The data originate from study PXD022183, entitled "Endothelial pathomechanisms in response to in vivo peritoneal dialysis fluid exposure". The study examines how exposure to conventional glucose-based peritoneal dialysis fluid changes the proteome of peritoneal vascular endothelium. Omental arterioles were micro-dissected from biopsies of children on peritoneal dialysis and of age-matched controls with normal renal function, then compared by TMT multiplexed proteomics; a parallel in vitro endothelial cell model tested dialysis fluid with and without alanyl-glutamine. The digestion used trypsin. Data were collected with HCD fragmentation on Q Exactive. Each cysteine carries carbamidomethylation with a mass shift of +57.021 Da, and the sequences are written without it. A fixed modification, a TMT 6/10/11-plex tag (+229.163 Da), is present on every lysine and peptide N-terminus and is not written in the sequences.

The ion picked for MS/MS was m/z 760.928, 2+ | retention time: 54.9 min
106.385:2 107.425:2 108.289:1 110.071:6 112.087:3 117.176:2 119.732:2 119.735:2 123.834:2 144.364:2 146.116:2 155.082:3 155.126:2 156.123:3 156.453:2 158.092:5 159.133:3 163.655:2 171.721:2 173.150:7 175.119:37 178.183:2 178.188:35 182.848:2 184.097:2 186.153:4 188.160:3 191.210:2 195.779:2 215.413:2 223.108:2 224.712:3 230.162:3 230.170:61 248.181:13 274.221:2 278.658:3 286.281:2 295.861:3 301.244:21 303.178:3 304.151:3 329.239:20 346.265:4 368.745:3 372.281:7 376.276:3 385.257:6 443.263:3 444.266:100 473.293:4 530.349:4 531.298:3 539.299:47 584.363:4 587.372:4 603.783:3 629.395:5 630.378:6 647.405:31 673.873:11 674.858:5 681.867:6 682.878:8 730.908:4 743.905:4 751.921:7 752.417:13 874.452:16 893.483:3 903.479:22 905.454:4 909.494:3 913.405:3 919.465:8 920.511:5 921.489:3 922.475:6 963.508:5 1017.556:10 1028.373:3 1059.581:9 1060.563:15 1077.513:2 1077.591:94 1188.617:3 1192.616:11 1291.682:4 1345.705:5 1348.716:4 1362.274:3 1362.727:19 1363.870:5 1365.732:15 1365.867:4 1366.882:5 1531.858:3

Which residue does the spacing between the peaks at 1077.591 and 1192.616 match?
The gap amounts to 115.025; the matching residue is aspartate (D) at residue mass 115.027.

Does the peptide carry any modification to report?
No, nothing to report.

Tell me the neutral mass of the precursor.
1519.841 Da [(m/z − 1.00728) × 2].

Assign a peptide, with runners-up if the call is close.
#1 VDPAFDKDR (fairly confident, 90%)

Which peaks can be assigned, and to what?
b2 at 444.27, y7 at 1077.59, whole tag at 230.17, y7++ at 539.30, y1 at 175.12, y3 at 647.41, internal-PAFDKD at 903.48, a1 at 301.24, b1 at 329.24, b6 at 874.45, y7-NH3 at 1060.56, prec-NH3++ at 752.42, b8++ at 673.87, y8 at 1192.62, y7-H2O at 1059.58, prec-H2O++ at 751.92, y3-NH3 at 630.38, y3-H2O at 629.40, y6-NH3 at 963.51, y1-NH3 at 158.09, internal-DK at 473.29, y5 at 909.49, Imm-R-NH3 at 112.09

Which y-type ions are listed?
y1, y3, y5, y7 and y8.

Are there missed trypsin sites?
The number of missed sites is 1: after K7.

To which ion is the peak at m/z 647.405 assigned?
The peak at m/z 647.405 is the ion y3, which here means the last 3 residues (KDR), charge 1+.